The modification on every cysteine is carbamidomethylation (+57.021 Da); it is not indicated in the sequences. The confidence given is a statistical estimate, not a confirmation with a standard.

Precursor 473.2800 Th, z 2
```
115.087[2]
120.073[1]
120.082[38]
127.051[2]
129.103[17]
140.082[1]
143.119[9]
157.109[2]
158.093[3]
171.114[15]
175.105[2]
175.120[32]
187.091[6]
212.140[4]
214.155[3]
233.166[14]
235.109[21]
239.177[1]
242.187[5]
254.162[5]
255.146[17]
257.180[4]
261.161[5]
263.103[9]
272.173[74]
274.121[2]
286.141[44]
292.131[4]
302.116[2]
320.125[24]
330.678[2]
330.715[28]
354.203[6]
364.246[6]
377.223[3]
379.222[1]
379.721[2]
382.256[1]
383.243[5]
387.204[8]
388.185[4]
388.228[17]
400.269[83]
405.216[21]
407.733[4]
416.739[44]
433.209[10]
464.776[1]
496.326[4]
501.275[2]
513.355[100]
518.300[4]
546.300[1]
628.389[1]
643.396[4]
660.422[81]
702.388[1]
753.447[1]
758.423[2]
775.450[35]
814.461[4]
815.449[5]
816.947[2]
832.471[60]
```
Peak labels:
| m/z | ion |
|---|---|
| 175.120 | y(1) |
| 272.173 | y(2) |
| 400.269 | y(3) |
| 513.355 | y(4) |
| 257.180 | y(4)++ |
| 660.422 | y(5) |
| 330.715 | y(5)++ |
| 775.450 | y(6) |
| 388.228 | y(6)++ |
| 832.471 | y(7) |
| 416.739 | y(7)++ |
| 171.114 | b(2) |
| 286.141 | b(3) |
| 433.209 | b(4) |
| 546.300 | b(5) |
| 157.109 | y(1)-H2O |
| 158.093 | y(1)-NH3 |
| 254.162 | y(2)-H2O |
| 255.146 | y(2)-NH3 |
| 382.256 | y(3)-H2O |
| 383.243 | y(3)-NH3 |
| 496.326 | y(4)-NH3 |
| 643.396 | y(5)-NH3 |
| 758.423 | y(6)-NH3 |
| 379.222 | y(6)-H2O++ |
| 814.461 | y(7)-H2O |
| 815.449 | y(7)-NH3 |
| 407.733 | y(7)-H2O++ |
| 377.223 | b(7)-H2O++ |
| 143.119 | a(2) |
| 405.216 | a(4) |
| 518.300 | a(5) |
| 233.166 | internal FL-CO |
| 235.109 | internal DF-CO |
| 242.187 | internal LK |
| 261.161 | internal FL |
| 263.103 | internal DF |
| 320.125 | internal GDF |
| 120.082 | imm F |
Plausible peptides: {"LGDFLKPR": "99%"}
PTMs: none
Molecular formula: C44H72N12O11
Mass error: +1.2 ppm
Intensity explained: 91%
Bonds covered: 7 of 7
Taxon: Homo sapiens
Precursor neutral mass: 944.545 Da

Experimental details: Taxonomy: Homo sapiens. For these spectra the fragmentation method was HCD.